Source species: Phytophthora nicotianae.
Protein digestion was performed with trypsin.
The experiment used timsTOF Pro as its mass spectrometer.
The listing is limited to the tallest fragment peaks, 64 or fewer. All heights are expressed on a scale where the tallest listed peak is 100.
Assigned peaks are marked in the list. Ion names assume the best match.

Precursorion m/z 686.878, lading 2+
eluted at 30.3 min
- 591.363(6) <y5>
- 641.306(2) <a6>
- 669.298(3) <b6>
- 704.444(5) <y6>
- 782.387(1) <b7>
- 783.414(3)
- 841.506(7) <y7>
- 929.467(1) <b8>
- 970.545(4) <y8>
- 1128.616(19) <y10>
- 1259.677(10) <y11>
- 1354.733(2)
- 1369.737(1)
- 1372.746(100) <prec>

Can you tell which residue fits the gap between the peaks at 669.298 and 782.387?
Taking the difference yields 113.089, in agreement with leucine or isoleucine (L/I), residue mass 113.084.

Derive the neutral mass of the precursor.
First m/z − 1.00728, then × 2: 1371.741 Da.

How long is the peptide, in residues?
12 residues.

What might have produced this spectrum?
LMSAEHLFVLGR
Confidence: 99%
Could also be: none found

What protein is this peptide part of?
Glutamine--fructose-6-phosphate aminotransferase [isomerizing] (L917_13593, W2KPJ5), residues 549 to 560 (not unique: other genes encoding it, 2).

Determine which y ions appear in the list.
y5, y6, y7, y8, y10 and y11.

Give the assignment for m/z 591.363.
At m/z 591.363 the ion is y5, which denotes the last 5 residues (FVLGR), charge 1+.

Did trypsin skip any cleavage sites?
None present.